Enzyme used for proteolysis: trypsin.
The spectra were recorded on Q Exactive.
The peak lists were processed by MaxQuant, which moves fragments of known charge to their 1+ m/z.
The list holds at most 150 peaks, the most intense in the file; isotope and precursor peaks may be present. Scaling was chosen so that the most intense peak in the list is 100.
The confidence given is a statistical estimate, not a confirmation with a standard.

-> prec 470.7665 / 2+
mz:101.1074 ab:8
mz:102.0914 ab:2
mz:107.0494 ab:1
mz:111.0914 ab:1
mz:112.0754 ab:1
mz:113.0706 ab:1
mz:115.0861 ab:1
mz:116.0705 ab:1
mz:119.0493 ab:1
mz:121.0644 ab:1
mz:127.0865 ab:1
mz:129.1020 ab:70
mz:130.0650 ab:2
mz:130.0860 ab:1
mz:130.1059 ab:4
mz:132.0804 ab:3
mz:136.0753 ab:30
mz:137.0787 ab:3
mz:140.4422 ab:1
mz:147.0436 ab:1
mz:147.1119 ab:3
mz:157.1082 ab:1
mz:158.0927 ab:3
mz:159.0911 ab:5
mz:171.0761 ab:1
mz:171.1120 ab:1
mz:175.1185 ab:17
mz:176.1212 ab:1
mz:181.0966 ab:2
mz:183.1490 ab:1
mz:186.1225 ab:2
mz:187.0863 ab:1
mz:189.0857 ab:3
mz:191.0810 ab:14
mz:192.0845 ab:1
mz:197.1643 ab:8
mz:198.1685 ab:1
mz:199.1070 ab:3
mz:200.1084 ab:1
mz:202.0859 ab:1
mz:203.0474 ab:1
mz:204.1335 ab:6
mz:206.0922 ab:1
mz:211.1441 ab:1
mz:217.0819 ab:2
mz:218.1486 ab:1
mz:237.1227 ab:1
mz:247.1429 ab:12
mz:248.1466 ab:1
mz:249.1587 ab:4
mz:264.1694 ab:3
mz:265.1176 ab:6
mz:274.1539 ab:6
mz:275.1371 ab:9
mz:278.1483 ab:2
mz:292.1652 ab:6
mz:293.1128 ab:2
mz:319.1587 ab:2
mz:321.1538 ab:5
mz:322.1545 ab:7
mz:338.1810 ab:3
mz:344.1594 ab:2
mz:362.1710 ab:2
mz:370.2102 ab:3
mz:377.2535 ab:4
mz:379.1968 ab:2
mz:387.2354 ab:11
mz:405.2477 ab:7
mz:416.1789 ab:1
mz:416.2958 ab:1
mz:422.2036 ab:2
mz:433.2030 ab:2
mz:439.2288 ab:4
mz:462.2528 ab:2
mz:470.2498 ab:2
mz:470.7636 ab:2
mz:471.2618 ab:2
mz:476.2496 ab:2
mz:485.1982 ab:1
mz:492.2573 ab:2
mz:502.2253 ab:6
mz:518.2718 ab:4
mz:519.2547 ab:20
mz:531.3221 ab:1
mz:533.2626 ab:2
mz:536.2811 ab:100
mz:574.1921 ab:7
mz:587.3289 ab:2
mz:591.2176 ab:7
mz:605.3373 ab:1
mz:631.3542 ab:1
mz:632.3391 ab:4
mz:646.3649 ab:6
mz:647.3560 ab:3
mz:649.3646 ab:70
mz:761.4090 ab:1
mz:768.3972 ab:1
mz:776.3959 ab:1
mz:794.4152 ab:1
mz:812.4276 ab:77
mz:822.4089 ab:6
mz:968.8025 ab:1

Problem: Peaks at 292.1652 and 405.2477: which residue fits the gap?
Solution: The separation is 113.0825, consistent with leucine or isoleucine (L/I) at residue mass 113.0841.

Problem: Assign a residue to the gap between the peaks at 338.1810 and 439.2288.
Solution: A difference of 101.0478 is observed; it matches threonine (T), residue mass 101.0477.

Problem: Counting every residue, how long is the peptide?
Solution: 7 residues long.

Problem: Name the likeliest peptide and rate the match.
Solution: KYLPTYR, high

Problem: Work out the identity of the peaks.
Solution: a_1 101.1074, Y immonium 136.0753, Y immonium isotope 137.0787, y_1-H2O 157.1082, y_1-NH3 158.0927, int(PT-CO) 171.1120, y_1 175.1185, y_1 isotope 176.1212, int(PT-H2O) 181.0966, int(LP-CO) 183.1490, int(PT) 199.1070, int(PT) isotope 200.1084, int(LP) 211.1441, int(TY-CO) 237.1227, a_2 264.1694, int(TY) 265.1176, b_2-H2O 274.1539, b_2-NH3 275.1371, b_2 292.1652, y_2-NH3 321.1538, y_2 338.1810, int(PTY-H2O) 344.1594, int(PTY) 362.1710, a_3 377.2535, b_3-H2O 387.2354, b_3 405.2477, y_3-NH3 422.2036, y_3 439.2288, prec-NH3++ 462.2528, prec++ 470.7636, prec++ isotope 471.2618, y_4-H2O 518.2718, y_4-NH3 519.2547, y_4 536.2811, y_5-H2O 631.3542, y_5-NH3 632.3391, y_5 649.3646, y_6-H2O 794.4152, y_6 812.4276

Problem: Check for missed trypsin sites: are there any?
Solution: The sequence shows 1: after K1.

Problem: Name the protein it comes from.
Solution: Myeloperoxidase (MPO, P05164), residues 474 to 480.

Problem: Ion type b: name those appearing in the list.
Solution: b2 and b3.